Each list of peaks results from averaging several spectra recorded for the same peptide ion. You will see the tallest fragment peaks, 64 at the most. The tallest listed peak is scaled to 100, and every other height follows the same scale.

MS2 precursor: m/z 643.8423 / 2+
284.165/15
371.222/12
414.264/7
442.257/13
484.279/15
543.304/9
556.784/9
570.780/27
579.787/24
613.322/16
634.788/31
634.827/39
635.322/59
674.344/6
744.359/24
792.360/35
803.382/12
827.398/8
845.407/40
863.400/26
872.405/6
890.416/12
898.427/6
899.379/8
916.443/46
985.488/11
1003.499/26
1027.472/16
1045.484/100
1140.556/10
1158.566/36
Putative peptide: KIEATMESLHK
ID confidence: 0.99
Lower-ranked matches: nothing close
Modifications: none; Formula: C55H95N15O18S; Calculated mass: 1285.6700 Da; Cleavages seen: 10 of 10; Order taken from the database: none
Interpreted peaks: {"y2": 284.165, "y4": 484.279, "y5": 613.322, "y6": 744.359, "y7": 845.407, "y8": 916.443, "y9": 1045.484, "y10": 1158.566, "y10 2+": 579.787, "b3": 371.222, "b4": 442.257, "b5": 543.304, "b6": 674.344, "b7": 803.382, "b8": 890.416, "b9": 1003.499, "b10": 1140.556, "b10 2+": 570.780, "y7-H2O": 827.398, "y8-H2O": 898.427, "y9-H2O": 1027.472, "b8-H2O": 872.405, "b9-H2O": 985.488, "a4": 414.264, "p-H2O 2+": 634.827, "p-NH3 2+": 635.322}

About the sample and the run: The sample comes from Zea mays. Frag. method: CID.